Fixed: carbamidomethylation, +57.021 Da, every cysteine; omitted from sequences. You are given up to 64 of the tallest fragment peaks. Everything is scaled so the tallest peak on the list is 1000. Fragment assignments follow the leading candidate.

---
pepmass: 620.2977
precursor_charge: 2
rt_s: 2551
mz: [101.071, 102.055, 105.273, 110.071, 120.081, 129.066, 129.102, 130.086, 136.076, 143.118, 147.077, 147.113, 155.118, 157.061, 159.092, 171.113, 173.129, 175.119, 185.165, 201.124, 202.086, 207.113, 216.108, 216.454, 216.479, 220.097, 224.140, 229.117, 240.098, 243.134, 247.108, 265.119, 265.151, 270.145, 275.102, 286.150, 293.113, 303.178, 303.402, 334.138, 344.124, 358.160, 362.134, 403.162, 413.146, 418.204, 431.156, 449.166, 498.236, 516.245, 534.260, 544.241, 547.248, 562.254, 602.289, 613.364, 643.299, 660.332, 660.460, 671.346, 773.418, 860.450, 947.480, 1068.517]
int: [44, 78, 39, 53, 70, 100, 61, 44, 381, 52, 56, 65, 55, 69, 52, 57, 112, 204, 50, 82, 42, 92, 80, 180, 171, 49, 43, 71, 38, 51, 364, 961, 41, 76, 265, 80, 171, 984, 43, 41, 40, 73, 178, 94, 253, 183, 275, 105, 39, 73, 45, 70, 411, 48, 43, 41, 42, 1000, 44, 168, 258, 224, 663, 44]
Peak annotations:
y1 +R	175.119
y2 +Q	303.178
y3 +D	418.204
y4 +E	547.248
y5 +L	660.332
y6 +I	773.418
y7 +S	860.450
y8 +S	947.480
b2 +EY	293.113
y2-NH3	286.150
y5-NH3	643.299
b2-H2O	275.102
b3-H2O	362.134
b4-H2O	449.166
b5-H2O	562.254
a1	102.055
a2	265.119
int SI-CO	173.129
int SI	201.124
int LE	243.134
int LED	358.160
immonium Q	101.071
immonium Y	136.076
Shortlist:
1) EYSSILEDQR, 0.99
Modified residues: none | Elemental formula: C52H82N14O21 | Cleavages seen: 8 of 9 | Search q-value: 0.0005 | Taxon: Mus musculus | Precursor neutral mass: 1238.581 Da | Specificity: one end was not made by the enzyme | Order not shown by the fragments: E1-Y2

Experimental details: The study covers Homo sapiens and Mus musculus. The digestion used trypsin. Method used for fragmentation: HCD.